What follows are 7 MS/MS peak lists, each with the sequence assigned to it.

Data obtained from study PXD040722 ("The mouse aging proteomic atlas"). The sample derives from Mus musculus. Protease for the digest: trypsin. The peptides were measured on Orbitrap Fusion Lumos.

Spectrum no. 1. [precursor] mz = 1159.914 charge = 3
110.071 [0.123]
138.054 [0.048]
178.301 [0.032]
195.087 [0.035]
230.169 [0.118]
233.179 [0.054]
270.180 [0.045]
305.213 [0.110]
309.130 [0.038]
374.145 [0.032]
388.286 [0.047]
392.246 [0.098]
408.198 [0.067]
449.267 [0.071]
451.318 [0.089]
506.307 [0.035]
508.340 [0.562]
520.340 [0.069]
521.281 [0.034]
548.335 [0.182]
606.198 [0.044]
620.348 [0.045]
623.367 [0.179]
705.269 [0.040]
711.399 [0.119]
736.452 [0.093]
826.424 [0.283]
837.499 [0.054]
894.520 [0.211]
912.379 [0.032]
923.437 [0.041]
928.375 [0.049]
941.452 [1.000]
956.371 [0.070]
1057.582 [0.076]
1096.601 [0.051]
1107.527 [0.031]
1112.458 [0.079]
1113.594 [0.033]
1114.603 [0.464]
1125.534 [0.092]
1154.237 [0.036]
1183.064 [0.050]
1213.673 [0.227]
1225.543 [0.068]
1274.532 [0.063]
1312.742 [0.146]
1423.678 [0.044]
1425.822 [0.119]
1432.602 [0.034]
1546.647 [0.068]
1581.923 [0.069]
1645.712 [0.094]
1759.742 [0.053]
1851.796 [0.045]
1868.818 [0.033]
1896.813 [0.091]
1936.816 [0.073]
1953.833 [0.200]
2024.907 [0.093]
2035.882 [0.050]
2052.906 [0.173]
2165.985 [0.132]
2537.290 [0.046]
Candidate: [+304.2071]-SGVYDDPSC[+45.9877]TGNVNHGVLVVGYGTLDGK[+304.2071] (highly likely, 90%)
Species: Mus musculus
Explained peaks:
110.071 [0.123] immonium H
138.054 [0.048] unassigned
178.301 [0.032] unassigned
195.087 [0.035] int(HG)
230.169 [0.118] unassigned
233.179 [0.054] unassigned
270.180 [0.045] int(GVL)
305.213 [0.110] whole tag
309.130 [0.038] int(NHG)
374.145 [0.032] unassigned
388.286 [0.047] unassigned
392.246 [0.098] b(1)
408.198 [0.067] int(VNHG)
449.267 [0.071] b(2)
451.318 [0.089] y(1)
506.307 [0.035] unassigned
508.340 [0.562] y(2)
520.340 [0.069] a(3)
521.281 [0.034] unassigned
548.335 [0.182] b(3)
606.198 [0.044] int(PSC[+45.9877]TGN)
620.348 [0.045] unassigned
623.367 [0.179] y(3)
705.269 [0.040] unassigned
711.399 [0.119] b(4)
736.452 [0.093] y(4)
826.424 [0.283] b(5)
837.499 [0.054] y(5)
894.520 [0.211] y(6)
912.379 [0.032] unassigned
923.437 [0.041] b(6)-H2O
928.375 [0.049] unassigned
941.452 [1.000] b(6)
956.371 [0.070] unassigned
1057.582 [0.076] y(7)
1096.601 [0.051] y(8)-H2O
1107.527 [0.031] b(8)-H2O
1112.458 [0.079] unassigned
1113.594 [0.033] unassigned
1114.603 [0.464] y(8)
1125.534 [0.092] b(8)
1154.237 [0.036] prec-NH3+++
1183.064 [0.050] unassigned
1213.673 [0.227] y(9)
1225.543 [0.068] unassigned
1274.532 [0.063] b(9)
1312.742 [0.146] y(10)
1423.678 [0.044] unassigned
1425.822 [0.119] y(11)
1432.602 [0.034] b(11)
1546.647 [0.068] b(12)
1581.923 [0.069] y(13)
1645.712 [0.094] b(13)
1759.742 [0.053] b(14)
1851.796 [0.045] unassigned
1868.818 [0.033] a(15)
1896.813 [0.091] b(15)
1936.816 [0.073] b(16)-NH3
1953.833 [0.200] b(16)
2024.907 [0.093] a(17)
2035.882 [0.050] b(17)-NH3
2052.906 [0.173] b(17)
2165.985 [0.132] b(18)
2537.290 [0.046] y(22)

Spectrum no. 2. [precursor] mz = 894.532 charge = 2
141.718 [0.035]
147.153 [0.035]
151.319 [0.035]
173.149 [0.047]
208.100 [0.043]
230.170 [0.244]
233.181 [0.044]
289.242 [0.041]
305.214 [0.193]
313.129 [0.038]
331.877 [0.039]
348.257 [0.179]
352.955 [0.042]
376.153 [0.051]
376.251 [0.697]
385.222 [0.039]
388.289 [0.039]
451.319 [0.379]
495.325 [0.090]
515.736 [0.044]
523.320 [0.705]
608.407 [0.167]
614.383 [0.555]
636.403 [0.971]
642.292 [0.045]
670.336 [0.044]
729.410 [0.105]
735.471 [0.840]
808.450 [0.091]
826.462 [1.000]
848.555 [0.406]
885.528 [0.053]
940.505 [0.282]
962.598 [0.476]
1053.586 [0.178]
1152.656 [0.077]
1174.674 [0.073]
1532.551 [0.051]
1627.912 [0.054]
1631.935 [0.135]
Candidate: [+304.2071]-AFIVLNPDYK[+304.2071] (almost certain, 99%)
Species: Mus musculus | Order taken from the database: none
Explained peaks:
141.718 [0.035] unassigned
147.153 [0.035] unassigned
151.319 [0.035] unassigned
173.149 [0.047] unassigned
208.100 [0.043] unassigned
230.170 [0.244] unassigned
233.181 [0.044] unassigned
289.242 [0.041] unassigned
305.214 [0.193] whole tag
313.129 [0.038] unassigned
331.877 [0.039] unassigned
348.257 [0.179] a(1)
352.955 [0.042] unassigned
376.153 [0.051] int(PDY)
376.251 [0.697] b(1)
385.222 [0.039] unassigned
388.289 [0.039] unassigned
451.319 [0.379] y(1)
495.325 [0.090] a(2)
515.736 [0.044] unassigned
523.320 [0.705] b(2)
608.407 [0.167] a(3)
614.383 [0.555] y(2)
636.403 [0.971] b(3)
642.292 [0.045] unassigned
670.336 [0.044] unassigned
729.410 [0.105] y(3)
735.471 [0.840] b(4)
808.450 [0.091] y(4)-H2O
826.462 [1.000] y(4)
848.555 [0.406] b(5)
885.528 [0.053] prec-H2O++
940.505 [0.282] y(5)
962.598 [0.476] b(6)
1053.586 [0.178] y(6)
1152.656 [0.077] y(7)
1174.674 [0.073] b(8)
1532.551 [0.051] unassigned
1627.912 [0.054] unassigned
1631.935 [0.135] unassigned

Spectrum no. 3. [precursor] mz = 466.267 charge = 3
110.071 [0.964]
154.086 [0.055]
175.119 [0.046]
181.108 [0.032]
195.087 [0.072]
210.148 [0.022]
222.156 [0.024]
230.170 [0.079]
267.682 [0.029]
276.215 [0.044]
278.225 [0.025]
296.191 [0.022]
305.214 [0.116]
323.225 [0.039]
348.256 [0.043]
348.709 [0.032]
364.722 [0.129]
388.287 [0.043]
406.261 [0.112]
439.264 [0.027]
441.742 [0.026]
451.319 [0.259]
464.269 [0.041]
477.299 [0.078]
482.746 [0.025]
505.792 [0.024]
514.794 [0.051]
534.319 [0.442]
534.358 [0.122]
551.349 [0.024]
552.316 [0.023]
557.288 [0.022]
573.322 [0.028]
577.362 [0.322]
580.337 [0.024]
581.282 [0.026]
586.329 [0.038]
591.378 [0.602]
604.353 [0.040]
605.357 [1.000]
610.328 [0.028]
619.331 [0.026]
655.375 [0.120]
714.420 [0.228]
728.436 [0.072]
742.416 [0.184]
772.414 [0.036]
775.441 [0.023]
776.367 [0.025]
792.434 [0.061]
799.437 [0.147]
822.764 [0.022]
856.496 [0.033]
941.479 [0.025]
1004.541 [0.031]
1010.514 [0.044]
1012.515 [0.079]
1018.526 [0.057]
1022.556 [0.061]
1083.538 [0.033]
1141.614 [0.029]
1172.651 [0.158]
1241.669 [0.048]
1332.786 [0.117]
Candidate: [+304.2071]-TAGAHGM[+15.9949]K[+304.2071] (almost certain, 99%)
Species: Mus musculus | Order taken from the database: none
Explained peaks:
110.071 [0.964] immonium H
154.086 [0.055] unassigned
175.119 [0.046] unassigned
181.108 [0.032] unassigned
195.087 [0.072] int(HG)
210.148 [0.022] unassigned
222.156 [0.024] unassigned
230.170 [0.079] unassigned
267.682 [0.029] unassigned
276.215 [0.044] unassigned
278.225 [0.025] unassigned
296.191 [0.022] unassigned
305.214 [0.116] whole tag
323.225 [0.039] unassigned
348.256 [0.043] unassigned
348.709 [0.032] unassigned
364.722 [0.129] unassigned
388.287 [0.043] unassigned
406.261 [0.112] b(1)
439.264 [0.027] unassigned
441.742 [0.026] unassigned
451.319 [0.259] y(1)
464.269 [0.041] unassigned
477.299 [0.078] b(2)
482.746 [0.025] unassigned
505.792 [0.024] unassigned
514.794 [0.051] unassigned
534.319 [0.442] b(3)
534.358 [0.122] y(2)-CH4SO
551.349 [0.024] unassigned
552.316 [0.023] unassigned
557.288 [0.022] unassigned
573.322 [0.028] unassigned
577.362 [0.322] a(4)
580.337 [0.024] unassigned
581.282 [0.026] unassigned
586.329 [0.038] unassigned
591.378 [0.602] y(3)-CH4SO
604.353 [0.040] unassigned
605.357 [1.000] b(4)
610.328 [0.028] unassigned
619.331 [0.026] unassigned
655.375 [0.120] y(3)
714.420 [0.228] a(5)
728.436 [0.072] y(4)-CH4SO
742.416 [0.184] b(5)
772.414 [0.036] unassigned
775.441 [0.023] unassigned
776.367 [0.025] unassigned
792.434 [0.061] y(4)
799.437 [0.147] b(6)
822.764 [0.022] unassigned
856.496 [0.033] y(6)-CH4SO
941.479 [0.025] unassigned
1004.541 [0.031] unassigned
1010.514 [0.044] unassigned
1012.515 [0.079] unassigned
1018.526 [0.057] unassigned
1022.556 [0.061] unassigned
1083.538 [0.033] unassigned
1141.614 [0.029] unassigned
1172.651 [0.158] unassigned
1241.669 [0.048] unassigned
1332.786 [0.117] unassigned

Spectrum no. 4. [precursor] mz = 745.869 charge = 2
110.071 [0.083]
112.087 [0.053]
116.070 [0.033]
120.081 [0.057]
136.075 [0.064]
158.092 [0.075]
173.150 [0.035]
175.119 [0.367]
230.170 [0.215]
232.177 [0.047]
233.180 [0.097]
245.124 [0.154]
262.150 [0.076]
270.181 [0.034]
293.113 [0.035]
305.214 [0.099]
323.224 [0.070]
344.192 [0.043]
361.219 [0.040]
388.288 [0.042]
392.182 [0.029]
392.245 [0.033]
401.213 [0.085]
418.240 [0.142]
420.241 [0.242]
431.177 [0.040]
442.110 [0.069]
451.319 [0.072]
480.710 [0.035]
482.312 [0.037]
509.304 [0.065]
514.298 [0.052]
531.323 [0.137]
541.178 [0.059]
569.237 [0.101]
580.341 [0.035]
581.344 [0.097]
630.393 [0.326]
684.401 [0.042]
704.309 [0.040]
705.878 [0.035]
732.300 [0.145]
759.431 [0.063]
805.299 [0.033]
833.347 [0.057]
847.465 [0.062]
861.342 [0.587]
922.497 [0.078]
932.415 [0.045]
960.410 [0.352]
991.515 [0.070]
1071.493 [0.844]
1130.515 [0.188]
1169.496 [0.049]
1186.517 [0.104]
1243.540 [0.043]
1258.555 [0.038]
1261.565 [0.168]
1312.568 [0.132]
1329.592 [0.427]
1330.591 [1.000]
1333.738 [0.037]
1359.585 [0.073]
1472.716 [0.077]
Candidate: [+304.2071]-DC[+45.9877]YEVLGVSR (highly likely, 90%)
Species: Mus musculus
Explained peaks:
110.071 [0.083] unassigned
112.087 [0.053] immonium R-NH3
116.070 [0.033] unassigned
120.081 [0.057] unassigned
136.075 [0.064] immonium Y
158.092 [0.075] y(1)-NH3
173.150 [0.035] unassigned
175.119 [0.367] y(1)
230.170 [0.215] unassigned
232.177 [0.047] unassigned
233.180 [0.097] unassigned
245.124 [0.154] y(2)-NH3
262.150 [0.076] y(2)
270.181 [0.034] int(VLG)
293.113 [0.035] int(YE)
305.214 [0.099] whole tag
323.224 [0.070] unassigned
344.192 [0.043] y(3)-NH3
361.219 [0.040] y(3)
388.288 [0.042] unassigned
392.182 [0.029] int(YEV)
392.245 [0.033] a(1)
401.213 [0.085] y(4)-NH3
418.240 [0.142] y(4)
420.241 [0.242] b(1)
431.177 [0.040] unassigned
442.110 [0.069] int(C[+45.9877]YE)
451.319 [0.072] unassigned
480.710 [0.035] unassigned
482.312 [0.037] unassigned
509.304 [0.065] unassigned
514.298 [0.052] y(5)-NH3
531.323 [0.137] y(5)
541.178 [0.059] int(C[+45.9877]YEV)
569.237 [0.101] b(2)
580.341 [0.035] unassigned
581.344 [0.097] unassigned
630.393 [0.326] y(6)
684.401 [0.042] unassigned
704.309 [0.040] a(3)
705.878 [0.035] unassigned
732.300 [0.145] b(3)
759.431 [0.063] y(7)
805.299 [0.033] unassigned
833.347 [0.057] a(4)
847.465 [0.062] unassigned
861.342 [0.587] b(4)
922.497 [0.078] y(8)
932.415 [0.045] a(5)
960.410 [0.352] b(5)
991.515 [0.070] unassigned
1071.493 [0.844] y(9)
1130.515 [0.188] b(7)
1169.496 [0.049] unassigned
1186.517 [0.104] unassigned
1243.540 [0.043] unassigned
1258.555 [0.038] unassigned
1261.565 [0.168] unassigned
1312.568 [0.132] unassigned
1329.592 [0.427] unassigned
1330.591 [1.000] unassigned
1333.738 [0.037] unassigned
1359.585 [0.073] unassigned
1472.716 [0.077] unassigned

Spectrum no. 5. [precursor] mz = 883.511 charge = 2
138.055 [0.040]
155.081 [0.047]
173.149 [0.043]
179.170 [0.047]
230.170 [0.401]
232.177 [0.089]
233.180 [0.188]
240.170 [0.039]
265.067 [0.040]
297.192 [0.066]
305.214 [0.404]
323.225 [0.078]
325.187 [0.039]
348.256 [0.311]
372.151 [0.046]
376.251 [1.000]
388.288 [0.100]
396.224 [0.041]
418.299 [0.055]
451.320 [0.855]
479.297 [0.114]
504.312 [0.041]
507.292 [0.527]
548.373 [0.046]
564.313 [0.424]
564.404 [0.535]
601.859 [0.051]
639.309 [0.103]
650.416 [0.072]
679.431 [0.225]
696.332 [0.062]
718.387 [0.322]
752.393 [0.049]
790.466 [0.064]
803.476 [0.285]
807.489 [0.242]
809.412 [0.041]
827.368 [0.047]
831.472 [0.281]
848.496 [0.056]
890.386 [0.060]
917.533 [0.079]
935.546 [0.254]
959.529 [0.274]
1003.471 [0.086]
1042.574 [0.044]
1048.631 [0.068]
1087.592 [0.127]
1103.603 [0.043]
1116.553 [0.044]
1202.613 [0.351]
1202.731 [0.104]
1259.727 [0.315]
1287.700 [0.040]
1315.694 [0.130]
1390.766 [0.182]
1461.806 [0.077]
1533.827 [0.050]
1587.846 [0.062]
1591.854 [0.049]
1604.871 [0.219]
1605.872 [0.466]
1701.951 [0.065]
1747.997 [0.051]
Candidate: [+304.2071]-AMGPGIQQDIK[+304.2071] (almost certain, 99%)
Species: Mus musculus | Order taken from the database: P4-G5
Explained peaks:
138.055 [0.040] unassigned
155.081 [0.047] int(GP)
173.149 [0.043] unassigned
179.170 [0.047] unassigned
230.170 [0.401] unassigned
232.177 [0.089] unassigned
233.180 [0.188] unassigned
240.170 [0.039] unassigned
265.067 [0.040] unassigned
297.192 [0.066] unassigned
305.214 [0.404] whole tag
323.225 [0.078] unassigned
325.187 [0.039] int(GPGI)
348.256 [0.311] a(1)
372.151 [0.046] int(QQD)
376.251 [1.000] b(1)
388.288 [0.100] unassigned
396.224 [0.041] int(PGIQ)
418.299 [0.055] unassigned
451.320 [0.855] y(1)
479.297 [0.114] a(2)
504.312 [0.041] unassigned
507.292 [0.527] b(2)
548.373 [0.046] unassigned
564.313 [0.424] b(3)
564.404 [0.535] y(2)
601.859 [0.051] y(8)++
639.309 [0.103] int(PGIQQD)
650.416 [0.072] unassigned
679.431 [0.225] y(3)
696.332 [0.062] unassigned
718.387 [0.322] b(5)
752.393 [0.049] unassigned
790.466 [0.064] y(4)-NH3
803.476 [0.285] a(6)
807.489 [0.242] y(4)
809.412 [0.041] unassigned
827.368 [0.047] unassigned
831.472 [0.281] b(6)
848.496 [0.056] unassigned
890.386 [0.060] unassigned
917.533 [0.079] y(5)-H2O
935.546 [0.254] y(5)
959.529 [0.274] b(7)
1003.471 [0.086] unassigned
1042.574 [0.044] unassigned
1048.631 [0.068] y(6)
1087.592 [0.127] b(8)
1103.603 [0.043] unassigned
1116.553 [0.044] unassigned
1202.613 [0.351] b(9)
1202.731 [0.104] unassigned
1259.727 [0.315] y(9)
1287.700 [0.040] a(10)
1315.694 [0.130] b(10)
1390.766 [0.182] y(10)
1461.806 [0.077] unassigned
1533.827 [0.050] unassigned
1587.846 [0.062] unassigned
1591.854 [0.049] unassigned
1604.871 [0.219] unassigned
1605.872 [0.466] unassigned
1701.951 [0.065] unassigned
1747.997 [0.051] unassigned

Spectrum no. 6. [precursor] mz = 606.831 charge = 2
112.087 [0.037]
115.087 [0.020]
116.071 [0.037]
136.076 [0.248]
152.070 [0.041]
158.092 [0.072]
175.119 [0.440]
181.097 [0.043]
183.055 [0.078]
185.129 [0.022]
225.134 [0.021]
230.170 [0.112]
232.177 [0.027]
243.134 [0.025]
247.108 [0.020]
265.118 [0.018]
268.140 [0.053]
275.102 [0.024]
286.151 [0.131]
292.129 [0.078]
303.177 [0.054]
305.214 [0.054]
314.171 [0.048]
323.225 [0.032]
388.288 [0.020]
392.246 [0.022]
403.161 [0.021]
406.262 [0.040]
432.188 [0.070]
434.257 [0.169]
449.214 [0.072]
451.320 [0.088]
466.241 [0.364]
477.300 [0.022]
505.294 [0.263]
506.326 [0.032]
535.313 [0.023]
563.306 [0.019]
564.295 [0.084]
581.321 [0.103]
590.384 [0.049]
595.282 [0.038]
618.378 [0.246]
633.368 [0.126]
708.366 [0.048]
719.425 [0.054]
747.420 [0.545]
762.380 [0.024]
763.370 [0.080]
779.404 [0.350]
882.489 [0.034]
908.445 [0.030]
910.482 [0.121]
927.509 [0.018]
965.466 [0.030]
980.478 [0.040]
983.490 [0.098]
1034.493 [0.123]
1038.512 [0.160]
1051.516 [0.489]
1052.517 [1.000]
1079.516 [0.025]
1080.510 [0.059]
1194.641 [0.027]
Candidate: [+304.2071]-EALEYQR (almost certain, 99%)
Species: Mus musculus | Order taken from the database: none
Explained peaks:
112.087 [0.037] immonium R-NH3
115.087 [0.020] unassigned
116.071 [0.037] unassigned
136.076 [0.248] immonium Y
152.070 [0.041] unassigned
158.092 [0.072] y(1)-NH3
175.119 [0.440] y(1)
181.097 [0.043] unassigned
183.055 [0.078] unassigned
185.129 [0.022] int(AL)
225.134 [0.021] unassigned
230.170 [0.112] unassigned
232.177 [0.027] unassigned
243.134 [0.025] int(LE)
247.108 [0.020] unassigned
265.118 [0.018] unassigned
268.140 [0.053] unassigned
275.102 [0.024] unassigned
286.151 [0.131] y(2)-NH3
292.129 [0.078] int(YQ)
303.177 [0.054] y(2)
305.214 [0.054] whole tag
314.171 [0.048] int(ALE)
323.225 [0.032] unassigned
388.288 [0.020] unassigned
392.246 [0.022] unassigned
403.161 [0.021] unassigned
406.262 [0.040] a(1)
432.188 [0.070] unassigned
434.257 [0.169] b(1)
449.214 [0.072] y(3)-NH3
451.320 [0.088] unassigned
466.241 [0.364] y(3)
477.300 [0.022] a(2)
505.294 [0.263] b(2)
506.326 [0.032] unassigned
535.313 [0.023] unassigned
563.306 [0.019] unassigned
564.295 [0.084] unassigned
581.321 [0.103] unassigned
590.384 [0.049] a(3)
595.282 [0.038] y(4)
618.378 [0.246] b(3)
633.368 [0.126] unassigned
708.366 [0.048] y(5)
719.425 [0.054] a(4)
747.420 [0.545] b(4)
762.380 [0.024] y(6)-NH3
763.370 [0.080] unassigned
779.404 [0.350] y(6)
882.489 [0.034] a(5)
908.445 [0.030] unassigned
910.482 [0.121] b(5)
927.509 [0.018] unassigned
965.466 [0.030] unassigned
980.478 [0.040] unassigned
983.490 [0.098] unassigned
1034.493 [0.123] unassigned
1038.512 [0.160] unassigned
1051.516 [0.489] unassigned
1052.517 [1.000] unassigned
1079.516 [0.025] unassigned
1080.510 [0.059] unassigned
1194.641 [0.027] unassigned

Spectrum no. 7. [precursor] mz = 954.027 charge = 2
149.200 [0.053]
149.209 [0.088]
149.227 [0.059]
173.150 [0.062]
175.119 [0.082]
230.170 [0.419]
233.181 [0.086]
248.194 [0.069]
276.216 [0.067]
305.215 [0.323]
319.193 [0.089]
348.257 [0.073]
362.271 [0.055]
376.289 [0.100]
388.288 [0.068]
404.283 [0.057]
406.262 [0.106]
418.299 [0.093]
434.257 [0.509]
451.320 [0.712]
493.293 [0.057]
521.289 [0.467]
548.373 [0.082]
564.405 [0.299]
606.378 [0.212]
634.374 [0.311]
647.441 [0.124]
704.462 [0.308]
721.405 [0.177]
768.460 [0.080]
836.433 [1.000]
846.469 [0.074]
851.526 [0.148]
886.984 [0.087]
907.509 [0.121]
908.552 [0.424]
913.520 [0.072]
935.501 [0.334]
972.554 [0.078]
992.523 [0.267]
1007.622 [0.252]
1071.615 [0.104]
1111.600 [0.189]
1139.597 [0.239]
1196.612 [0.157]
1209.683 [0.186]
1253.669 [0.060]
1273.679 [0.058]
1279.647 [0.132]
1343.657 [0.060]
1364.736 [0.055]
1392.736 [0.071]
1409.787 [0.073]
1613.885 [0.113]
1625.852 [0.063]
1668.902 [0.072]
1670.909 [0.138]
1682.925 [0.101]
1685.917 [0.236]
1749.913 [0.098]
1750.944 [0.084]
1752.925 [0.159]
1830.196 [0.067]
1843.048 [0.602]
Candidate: [+304.2071]-ESISDVGFGM[+15.9949]LK[+304.2071] (almost certain, 99%)
Species: Mus musculus | Order taken from the database: none
Explained peaks:
149.200 [0.053] unassigned
149.209 [0.088] unassigned
149.227 [0.059] unassigned
173.150 [0.062] unassigned
175.119 [0.082] unassigned
230.170 [0.419] unassigned
233.181 [0.086] unassigned
248.194 [0.069] unassigned
276.216 [0.067] unassigned
305.215 [0.323] whole tag
319.193 [0.089] unassigned
348.257 [0.073] unassigned
362.271 [0.055] unassigned
376.289 [0.100] unassigned
388.288 [0.068] unassigned
404.283 [0.057] unassigned
406.262 [0.106] a(1)
418.299 [0.093] unassigned
434.257 [0.509] b(1)
451.320 [0.712] y(1)
493.293 [0.057] a(2)
521.289 [0.467] b(2)
548.373 [0.082] unassigned
564.405 [0.299] y(2)
606.378 [0.212] a(3)
634.374 [0.311] b(3)
647.441 [0.124] y(3)-CH4SO
704.462 [0.308] y(4)-CH4SO
721.405 [0.177] b(4)
768.460 [0.080] y(4)
836.433 [1.000] b(5)
846.469 [0.074] unassigned
851.526 [0.148] y(5)-CH4SO
886.984 [0.087] unassigned
907.509 [0.121] a(6)
908.552 [0.424] y(6)-CH4SO
913.520 [0.072] unassigned
935.501 [0.334] b(6)
972.554 [0.078] y(6)
992.523 [0.267] b(7)
1007.622 [0.252] y(7)-CH4SO
1071.615 [0.104] y(7)
1111.600 [0.189] a(8)
1139.597 [0.239] b(8)
1196.612 [0.157] b(9)
1209.683 [0.186] y(9)-CH4SO
1253.669 [0.060] unassigned
1273.679 [0.058] y(9)
1279.647 [0.132] b(10)-CH4SO
1343.657 [0.060] b(10)
1364.736 [0.055] unassigned
1392.736 [0.071] b(11)-CH4SO
1409.787 [0.073] unassigned
1613.885 [0.113] unassigned
1625.852 [0.063] unassigned
1668.902 [0.072] unassigned
1670.909 [0.138] unassigned
1682.925 [0.101] unassigned
1685.917 [0.236] unassigned
1749.913 [0.098] unassigned
1750.944 [0.084] unassigned
1752.925 [0.159] unassigned
1830.196 [0.067] unassigned
1843.048 [0.602] unassigned